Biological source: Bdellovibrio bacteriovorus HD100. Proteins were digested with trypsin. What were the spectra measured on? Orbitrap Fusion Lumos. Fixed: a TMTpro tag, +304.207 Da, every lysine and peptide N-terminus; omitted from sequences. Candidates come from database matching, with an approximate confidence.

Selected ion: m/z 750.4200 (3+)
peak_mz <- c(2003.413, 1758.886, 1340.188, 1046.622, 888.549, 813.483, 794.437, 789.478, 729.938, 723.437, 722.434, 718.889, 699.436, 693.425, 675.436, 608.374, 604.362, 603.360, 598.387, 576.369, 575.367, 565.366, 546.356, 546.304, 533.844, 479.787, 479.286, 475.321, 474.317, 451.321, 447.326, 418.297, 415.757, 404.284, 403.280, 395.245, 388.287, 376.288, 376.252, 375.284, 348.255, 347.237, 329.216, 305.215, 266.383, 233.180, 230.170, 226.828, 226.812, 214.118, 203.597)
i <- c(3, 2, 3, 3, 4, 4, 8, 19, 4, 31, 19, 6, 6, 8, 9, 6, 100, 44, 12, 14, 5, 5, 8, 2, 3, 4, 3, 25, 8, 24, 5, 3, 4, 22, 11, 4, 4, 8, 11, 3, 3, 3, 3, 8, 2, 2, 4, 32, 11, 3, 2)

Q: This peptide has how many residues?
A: It has 15 residues.

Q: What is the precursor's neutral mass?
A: 2248.238 Da, from (m/z − 1.00728) × 3.

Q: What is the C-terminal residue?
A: Lysine, written K.

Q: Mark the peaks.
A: 451.321 y1 +K | 598.387 y2 +F | 699.436 y3 +T | 813.483 y4 +N | 376.252 b1 +A | 576.369 b3 +LS | 675.436 b4 +V | 789.478 b5 +N | 888.549 b6 +V | 1046.622 b8 +SA | 348.255 a1 | 305.215 intact tag

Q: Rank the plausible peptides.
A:
1) ALSVNVSAENFNTFK - very high, 99%